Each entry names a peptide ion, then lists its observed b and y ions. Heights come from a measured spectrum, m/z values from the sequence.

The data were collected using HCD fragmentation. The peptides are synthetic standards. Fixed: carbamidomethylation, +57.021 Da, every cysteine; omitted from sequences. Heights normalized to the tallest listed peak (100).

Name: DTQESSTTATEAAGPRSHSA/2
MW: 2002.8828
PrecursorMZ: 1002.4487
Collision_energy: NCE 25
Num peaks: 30
217.082 6 b2+
314.146 5 y3+
345.140 19 b3+
401.178 10 y4+
474.183 36 b4+
561.215 21 b5+
654.332 35 y6+
711.353 100 y7+
722.345 13 y15++
749.295 7 b7+
765.861 41 y16++
782.390 51 y8+
830.382 30 y17++
850.342 11 b8+
853.427 62 y9+
894.411 37 y18++
914.409 71 b18++
921.380 11 b9+
944.935 68 y19++
957.925 55 b19++
982.470 34 y10+
1022.427 8 b10+
1083.518 67 y11+
1154.555 50 y12+
1222.507 8 b12+
1255.603 34 y13+
1293.544 7 b13+
1356.650 17 y14+
1443.682 15 y15+
1530.714 8 y16+

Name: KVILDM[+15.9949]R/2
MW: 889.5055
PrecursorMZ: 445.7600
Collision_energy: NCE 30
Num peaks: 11
175.119 19 y1+
228.171 14 b2+
322.154 57 y2+
332.178 1 y5++
341.255 10 b3+
437.181 9 y3+
454.339 2 b4+
550.265 34 y4+
569.366 14 b5+
663.349 100 y5+
762.418 41 y6+

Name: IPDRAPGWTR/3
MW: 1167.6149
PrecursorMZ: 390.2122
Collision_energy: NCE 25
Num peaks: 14
175.119 2 y1+
211.144 1 b2+
276.167 1 y2+
277.158 1 b5++
308.664 1 y5++
422.233 5 y7++
462.246 1 y3+
479.746 9 y8++
519.267 2 y4+
528.273 100 y9++
553.309 1 b5+
616.320 1 y5+
687.357 1 y6+
707.383 1 b7+

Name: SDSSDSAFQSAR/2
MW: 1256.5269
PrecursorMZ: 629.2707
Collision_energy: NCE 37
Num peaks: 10
175.119 51 y1+
203.066 84 b2+
290.098 35 b3+
333.188 17 y3+
461.247 39 y4+
608.315 70 y5+
679.352 44 y6+
766.384 100 y7+
881.411 65 y8+
1055.475 37 y10+

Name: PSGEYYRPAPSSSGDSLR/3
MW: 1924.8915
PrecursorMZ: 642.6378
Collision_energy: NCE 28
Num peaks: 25
175.119 5 y1+
185.092 14 b2+
242.114 2 b3+
371.156 8 b4+
375.235 8 y3+
427.196 4 b7++
453.220 8 y9++
511.241 6 b9++
534.219 2 b5+
537.265 2 y11++
547.283 3 y5+
603.283 4 b11++
615.315 6 y12++
634.315 10 y6+
696.847 12 y13++
721.348 5 y7+
776.339 4 b15++
778.379 27 y14++
808.380 4 y8+
842.900 8 y15++
871.411 71 y16++
905.432 7 y9+
914.927 100 y17++
1021.474 4 b9+
1073.522 4 y11+

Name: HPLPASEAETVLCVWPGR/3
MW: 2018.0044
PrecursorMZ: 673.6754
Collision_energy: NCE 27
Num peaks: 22
165.100 5 y3++
175.119 30 y1+
235.119 6 b2+
329.193 72 y3+
387.689 7 y6++
402.206 7 b8++
444.231 9 y7++
466.727 11 b9++
515.273 81 y4+
517.251 39 b10++
544.289 8 y9++
566.785 11 b11++
614.341 50 y5+
623.327 29 b12++
732.367 12 b7+
774.372 100 y6+
803.405 11 b8+
845.917 9 b15++
887.456 89 y7+
932.447 24 b9+
1033.495 21 b10+
1132.563 33 b11+

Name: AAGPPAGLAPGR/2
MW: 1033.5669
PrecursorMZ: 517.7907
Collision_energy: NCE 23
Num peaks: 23
143.081 4 b2+
175.119 1 y1+
200.103 4 b3+
232.140 1 y2+
297.156 7 b4+
329.193 18 y3+
369.716 5 y8++
394.208 2 b5+
400.230 15 y4+
418.243 100 y9++
446.754 92 y10++
465.246 13 b6+
482.272 6 y11++
513.314 5 y5+
522.267 3 b7+
570.336 24 y6+
635.351 8 b8+
641.373 7 y7+
706.388 10 b9+
738.426 43 y8+
803.441 1 b10+
835.478 6 y9+
892.500 8 y10+

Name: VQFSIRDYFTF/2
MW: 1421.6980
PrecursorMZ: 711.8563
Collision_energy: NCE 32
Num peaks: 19
166.086 26 y1+
228.134 50 b2+
267.134 37 y2+
375.203 5 b3+
414.202 1 y3+
423.727 1 b7++
462.235 1 b4+
505.259 1 b8++
578.793 1 b9++
731.420 3 b6+
846.447 10 b7+
848.394 9 y6+
961.478 7 y7+
1009.510 20 b8+
1048.510 35 y8+
1156.579 30 b9+
1195.578 100 y9+
1257.626 6 b10+
1323.637 3 y10+